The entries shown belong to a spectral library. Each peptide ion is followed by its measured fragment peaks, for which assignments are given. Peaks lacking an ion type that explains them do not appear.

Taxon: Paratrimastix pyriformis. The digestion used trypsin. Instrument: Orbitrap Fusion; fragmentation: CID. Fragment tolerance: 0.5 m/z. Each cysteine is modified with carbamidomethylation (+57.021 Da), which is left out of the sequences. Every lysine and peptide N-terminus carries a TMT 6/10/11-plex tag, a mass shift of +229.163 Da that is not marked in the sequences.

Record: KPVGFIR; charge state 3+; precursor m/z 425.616
#1 158.1 ... 3 "y1-NH3"
#2 175.2 ... 11 "y1"
#3 288.4 ... 3 "y2"
#4 294.2 ... 36 "b1++"
#5 344.8 ... 4 "y6++"
#6 392.4 ... 5 "b3++"
#7 411.9 ... 2 "b4-H2O++"
#8 492.3 ... 5 "y4"
#9 493.4 ... 2 "y4 isotope"
#10 494.4 ... 49 "b5++"
#11 550.9 ... 35 "b6++"
#12 559.4 ... 100 "a1"
#13 587.4 ... 4 "b1"
#14 591.4 ... 2 "y5"
#15 688.4 ... 28 "y6"
Conf.: near certain